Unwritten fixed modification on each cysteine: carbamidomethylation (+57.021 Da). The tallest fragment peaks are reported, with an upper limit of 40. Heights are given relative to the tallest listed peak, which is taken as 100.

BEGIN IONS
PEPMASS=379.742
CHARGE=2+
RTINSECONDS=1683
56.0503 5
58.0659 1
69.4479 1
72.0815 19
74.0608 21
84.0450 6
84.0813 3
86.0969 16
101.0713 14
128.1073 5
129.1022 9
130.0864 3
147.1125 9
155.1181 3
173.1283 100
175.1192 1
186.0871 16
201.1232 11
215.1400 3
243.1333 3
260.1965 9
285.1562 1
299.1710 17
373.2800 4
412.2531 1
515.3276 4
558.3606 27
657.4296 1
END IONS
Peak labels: 72.0815: imm V; 74.0608: a1; 84.0450: imm Q-17; 84.0813: imm K-17; 86.0969: imm L/I; 101.0713: imm Q; 129.1022: y1-18; 130.0864: y1-17; 147.1125: y1; 173.1283: a2; 186.0871: GQ internal; 201.1232: b2; 260.1965: y2; 285.1562: VGQ internal; 299.1710: GQL internal; 373.2800: y3; 412.2531: GQLL internal; 558.3606: y5; 657.4296: y6
Possible peptides:
1. TVGQLLK	0.70
2. TVGQLIK	0.30
Observed mass: 757.469 Da

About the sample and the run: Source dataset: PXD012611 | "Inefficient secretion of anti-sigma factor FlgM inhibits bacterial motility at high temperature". Species of origin: Escherichia coli. Sample details: run type: fraction series; material: cells; pool: peptides of all growth temperatures (37°C and 42°C); extract: high pH reversed-phase peptide fraction. Proteins were subjected to digestion with trypsin. MS instrument: Q Exactive.